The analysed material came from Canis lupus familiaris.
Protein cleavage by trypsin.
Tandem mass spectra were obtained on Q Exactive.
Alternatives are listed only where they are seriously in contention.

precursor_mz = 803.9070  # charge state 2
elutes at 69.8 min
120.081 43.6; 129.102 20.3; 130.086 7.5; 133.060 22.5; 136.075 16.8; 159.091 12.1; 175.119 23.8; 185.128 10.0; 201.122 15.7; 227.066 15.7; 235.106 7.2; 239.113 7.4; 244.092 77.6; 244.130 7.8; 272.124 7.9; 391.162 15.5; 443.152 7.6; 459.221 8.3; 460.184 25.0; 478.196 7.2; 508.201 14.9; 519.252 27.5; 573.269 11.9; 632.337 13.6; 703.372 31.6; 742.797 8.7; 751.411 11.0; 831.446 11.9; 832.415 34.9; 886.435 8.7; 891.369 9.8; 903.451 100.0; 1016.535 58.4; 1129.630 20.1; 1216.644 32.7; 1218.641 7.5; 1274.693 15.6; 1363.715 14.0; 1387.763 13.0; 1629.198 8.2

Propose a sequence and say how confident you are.
1) DQFSLLAEAISQER: secure, 99%

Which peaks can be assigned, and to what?
175.119 is y(1), 519.252 is y(4), 632.337 is y(5), 703.372 is y(6), 832.415 is y(7), 903.451 is y(8), 1016.535 is y(9), 1216.644 is y(11), 1363.715 is y(12), 244.092 is b(2), 391.162 is b(3), 478.196 is b(4), 227.066 is b(2)-NH3, 460.184 is b(4)-H2O, 573.269 is b(5)-H2O, 886.435 is b(8)-H2O, 185.128 is internal LA, 201.122 is internal SL, 235.106 is internal FS, 272.124 is internal AEA, 120.081 is immonium F

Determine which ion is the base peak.
The identity of the m/z 903.451 peak is y(8): the last 8 residues (AEAISQER), charge 1+.

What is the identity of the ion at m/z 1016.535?
The ion y(9) accounts for m/z 1016.535: the last 9 residues (LAEAISQER), charge 1+.